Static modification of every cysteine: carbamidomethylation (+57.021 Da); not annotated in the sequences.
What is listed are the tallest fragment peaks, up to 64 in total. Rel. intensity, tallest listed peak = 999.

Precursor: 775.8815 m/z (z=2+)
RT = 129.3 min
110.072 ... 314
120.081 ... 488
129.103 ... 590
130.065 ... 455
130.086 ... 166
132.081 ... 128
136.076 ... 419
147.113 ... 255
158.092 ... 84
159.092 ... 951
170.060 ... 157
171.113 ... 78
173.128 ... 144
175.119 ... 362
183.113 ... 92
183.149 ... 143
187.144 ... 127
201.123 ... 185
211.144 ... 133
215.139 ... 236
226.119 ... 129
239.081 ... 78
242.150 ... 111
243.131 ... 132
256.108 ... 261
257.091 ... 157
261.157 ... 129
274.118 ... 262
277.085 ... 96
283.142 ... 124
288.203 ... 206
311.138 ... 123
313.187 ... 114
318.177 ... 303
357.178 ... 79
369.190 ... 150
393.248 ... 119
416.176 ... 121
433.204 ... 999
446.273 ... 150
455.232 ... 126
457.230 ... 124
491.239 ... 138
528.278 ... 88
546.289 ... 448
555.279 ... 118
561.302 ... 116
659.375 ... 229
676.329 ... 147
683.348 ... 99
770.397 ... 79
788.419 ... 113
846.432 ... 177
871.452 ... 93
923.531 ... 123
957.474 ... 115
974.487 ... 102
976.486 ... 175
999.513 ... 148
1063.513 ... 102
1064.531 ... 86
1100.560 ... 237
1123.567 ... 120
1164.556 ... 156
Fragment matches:
175.12  y1
288.20  y2
976.49  y8
1123.57  y9
243.13  b2
357.18  b3
158.09  y1-NH3
871.45  y7-H2O
215.14  a2
120.08  immonium F
Sequence: IENAFSMNLQDLR (confidence 80%)
Measured neutral mass: 1549.748 Da

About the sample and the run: The specimen is from Schistosoma mansoni. Recorded for this sample: material: male posterior third (back end); time: adult, 45 days after mouse infection; sex: male. Digestion of the proteins employed trypsin.